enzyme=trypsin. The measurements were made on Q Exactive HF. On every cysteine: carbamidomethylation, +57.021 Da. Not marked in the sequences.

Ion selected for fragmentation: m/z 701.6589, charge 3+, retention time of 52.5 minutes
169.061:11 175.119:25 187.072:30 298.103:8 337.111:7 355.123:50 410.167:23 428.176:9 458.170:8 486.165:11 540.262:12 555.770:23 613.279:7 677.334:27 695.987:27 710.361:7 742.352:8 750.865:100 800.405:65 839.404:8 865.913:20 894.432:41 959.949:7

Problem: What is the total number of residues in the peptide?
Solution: Residue count: 18.

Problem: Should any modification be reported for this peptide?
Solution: No, none.

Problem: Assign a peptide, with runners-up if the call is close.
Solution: EGEGMVFKDRDEAVMAYR
How sure: secure

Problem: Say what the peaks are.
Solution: 175.119 (y1); 540.262 (y4); 710.361 (y6); 839.404 (y7); 555.770 (y9++); 613.279 (y10++); 677.334 (y11++); 750.865 (y12++); 800.405 (y13++); 865.913 (y14++); 894.432 (y15++); 187.072 (b2); 742.352 (y12-NH3++); 169.061 (b2-H2O); 298.103 (b3-H2O); 355.123 (b4-H2O); 486.165 (b5-H2O); 695.987 (parent-NH3+++)

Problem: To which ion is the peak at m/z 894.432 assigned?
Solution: It is y15++ at m/z 894.432: the last 15 residues (GMVFKDRDEAVMAYR), charge 2+.